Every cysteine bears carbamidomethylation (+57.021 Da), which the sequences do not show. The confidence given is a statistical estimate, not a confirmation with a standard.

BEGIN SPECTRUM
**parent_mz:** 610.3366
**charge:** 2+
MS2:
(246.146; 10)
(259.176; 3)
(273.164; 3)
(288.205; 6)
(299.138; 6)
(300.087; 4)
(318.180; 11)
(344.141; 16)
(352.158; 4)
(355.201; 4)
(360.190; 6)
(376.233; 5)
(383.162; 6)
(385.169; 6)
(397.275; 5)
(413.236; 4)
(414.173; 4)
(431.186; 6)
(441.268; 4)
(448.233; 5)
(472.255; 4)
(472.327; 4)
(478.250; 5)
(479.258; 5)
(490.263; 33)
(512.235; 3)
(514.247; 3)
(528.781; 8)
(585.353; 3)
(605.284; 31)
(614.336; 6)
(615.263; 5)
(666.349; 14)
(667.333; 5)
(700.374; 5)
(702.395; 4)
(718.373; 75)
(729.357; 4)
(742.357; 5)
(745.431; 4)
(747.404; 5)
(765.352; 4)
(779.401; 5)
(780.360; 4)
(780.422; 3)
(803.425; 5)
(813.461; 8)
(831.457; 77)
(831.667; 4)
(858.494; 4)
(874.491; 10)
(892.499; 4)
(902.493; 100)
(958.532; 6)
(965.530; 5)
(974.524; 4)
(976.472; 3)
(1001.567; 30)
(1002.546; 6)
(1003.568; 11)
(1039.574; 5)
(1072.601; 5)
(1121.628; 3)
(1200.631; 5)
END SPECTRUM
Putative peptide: FAVALLDDSIR (99%)
PTMs: none
Formula: C55H90N14O17
Intensity explained: 59%
Bonds covered: 8 of 10
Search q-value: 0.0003
Taxon: Mus musculus
Measured neutral mass: 1218.659 Da
Order taken from the database: D8-S9, I10-R11
Peak annotations: [(288.205, "y2"), (490.263, "y4"), (605.284, "y5"), (718.373, "y6"), (831.457, "y7"), (902.493, "y8"), (1001.567, "y9"), (1072.601, "y10"), (318.180, "b3"), (472.255, "y4-H2O"), (700.374, "y6-H2O"), (813.461, "y7-H2O"), (413.236, "int ALLD")]

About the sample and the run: Sample organism: Mus musculus. Conditions of this sample: material: sperm from caudal epididymis; time: 8 weeks old; multiplexed genotypes: Tmem232 knockout and wild type. Enzyme used for proteolysis: trypsin. Measurements were performed with timsTOF Pro as the instrument. The software merged each recognised isotope cluster into one peak at charge 1.